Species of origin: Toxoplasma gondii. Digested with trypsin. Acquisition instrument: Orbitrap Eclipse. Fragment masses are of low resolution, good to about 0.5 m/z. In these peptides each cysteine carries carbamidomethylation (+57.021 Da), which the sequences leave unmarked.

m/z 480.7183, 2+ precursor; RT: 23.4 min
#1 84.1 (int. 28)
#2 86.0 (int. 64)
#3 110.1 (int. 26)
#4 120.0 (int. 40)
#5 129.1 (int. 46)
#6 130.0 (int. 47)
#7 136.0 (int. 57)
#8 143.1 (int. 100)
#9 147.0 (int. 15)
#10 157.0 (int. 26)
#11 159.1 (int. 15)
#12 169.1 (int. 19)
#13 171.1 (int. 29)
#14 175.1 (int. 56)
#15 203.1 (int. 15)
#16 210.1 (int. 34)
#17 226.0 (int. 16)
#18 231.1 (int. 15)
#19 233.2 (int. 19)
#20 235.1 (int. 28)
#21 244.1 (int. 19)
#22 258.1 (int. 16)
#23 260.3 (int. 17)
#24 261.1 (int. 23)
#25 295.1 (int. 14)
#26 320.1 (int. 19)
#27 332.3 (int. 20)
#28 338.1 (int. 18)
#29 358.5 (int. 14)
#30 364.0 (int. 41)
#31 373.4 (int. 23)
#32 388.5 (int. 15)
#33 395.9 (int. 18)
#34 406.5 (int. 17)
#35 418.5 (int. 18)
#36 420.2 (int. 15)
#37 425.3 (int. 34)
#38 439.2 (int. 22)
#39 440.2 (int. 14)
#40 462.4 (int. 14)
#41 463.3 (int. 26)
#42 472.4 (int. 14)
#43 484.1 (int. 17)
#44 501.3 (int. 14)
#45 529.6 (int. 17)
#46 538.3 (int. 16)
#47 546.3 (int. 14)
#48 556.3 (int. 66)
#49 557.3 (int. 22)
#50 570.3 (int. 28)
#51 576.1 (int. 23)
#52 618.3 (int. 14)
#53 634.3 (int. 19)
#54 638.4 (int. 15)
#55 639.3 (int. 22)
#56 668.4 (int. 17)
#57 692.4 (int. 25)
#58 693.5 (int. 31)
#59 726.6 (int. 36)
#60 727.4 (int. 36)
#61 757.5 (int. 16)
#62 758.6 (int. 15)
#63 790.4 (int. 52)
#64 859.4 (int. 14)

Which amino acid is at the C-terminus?
R = arginine.

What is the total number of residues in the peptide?
8 residues in total.

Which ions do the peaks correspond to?
175.1 y1 +R, 338.1 y2 +Y, 425.3 y3 +S, 556.3 y4 +M, 790.4 y6 +SM[+15.9949], 395.9 y6(2+), 171.1 b2 +GL, 258.1 b3 +S, 538.3 y4-18, 143.1 a2, 86.0 immonium L/I, 136.0 immonium Y, 557.3 y4+i

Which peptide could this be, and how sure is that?
GLSM[+15.9949]MSYR (very strong, 98%)